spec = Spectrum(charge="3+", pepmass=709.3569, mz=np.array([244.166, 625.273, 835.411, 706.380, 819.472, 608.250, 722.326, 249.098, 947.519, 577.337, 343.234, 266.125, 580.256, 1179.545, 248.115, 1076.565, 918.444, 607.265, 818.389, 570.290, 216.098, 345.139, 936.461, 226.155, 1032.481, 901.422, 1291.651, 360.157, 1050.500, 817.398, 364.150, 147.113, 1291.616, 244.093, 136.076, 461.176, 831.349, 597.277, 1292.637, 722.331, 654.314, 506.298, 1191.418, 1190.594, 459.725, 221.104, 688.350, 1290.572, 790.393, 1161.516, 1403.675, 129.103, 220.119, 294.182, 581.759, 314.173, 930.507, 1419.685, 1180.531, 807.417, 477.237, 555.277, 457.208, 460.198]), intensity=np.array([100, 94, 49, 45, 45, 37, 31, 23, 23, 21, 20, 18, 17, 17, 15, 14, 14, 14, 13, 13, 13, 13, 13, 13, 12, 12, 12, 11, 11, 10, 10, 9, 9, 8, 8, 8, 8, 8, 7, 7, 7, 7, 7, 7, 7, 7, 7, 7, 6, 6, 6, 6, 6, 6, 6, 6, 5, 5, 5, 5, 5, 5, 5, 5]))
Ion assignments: 147.113 is y1 +K | 244.166 is y2 +P | 343.234 is y3 +V | 506.298 is y4 +Y | 577.337 is y5 +A | 706.380 is y6 +E | 947.519 is y8 +QL | 1076.565 is y9 +E | 1291.651 is y11 +TN | 266.125 is b2 +QH | 625.273 is b5 +PDF | 722.326 is b6 +P | 835.411 is b7 +I | 936.461 is b8 +T | 1050.500 is b9 +N | 1179.545 is b10 +E | 129.103 is y1-18 | 226.155 is y2-18 | 248.115 is b2-18 | 249.098 is b2-17 | 460.198 is b4-18 | 461.176 is b4-17 | 607.265 is b5-18 | 608.250 is b5-17 | 817.398 is b7-18 | 818.389 is b7-17 | 918.444 is b8-18 | 459.725 is b8-18^2 | 1032.481 is b9-18 | 581.759 is b10-17^2 | 1290.572 is b11-17 | 597.277 is a5 | 807.417 is a7 | 216.098 is internal TN | 244.093 is internal NE | 314.173 is internal LEA | 345.139 is internal TNE | 360.157 is internal PDF | 364.150 is internal EAY | 457.208 is internal PDFP | 477.237 is internal LEAY | 555.277 is internal PITNE | 570.290 is internal PDFPI | 136.076 is imm. Y
Best candidate: QHPDFPITNEQLEAYVPK
Estimated confidence: high
Next best: -
Mods: none; Cleavages seen: 13 of 17; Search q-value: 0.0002; Precursor neutral mass: 2125.049 Da; Stretches of unproven order: Q1-H2, P3-F5, Q11-L12

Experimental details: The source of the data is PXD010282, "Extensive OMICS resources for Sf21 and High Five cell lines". The study covers Spodoptera frugiperda and Trichoplusia ni. Conditions of this sample: strain: High Five; material: cells; extract: tryptic peptides, high pH reversed-phase prefractionated; method: MaxQuant Andromeda peak list, HCD FTMS. Proteins were digested with trypsin. Peaks come from MaxQuant's processed lists, in which most multiply charged fragments are given as 1+.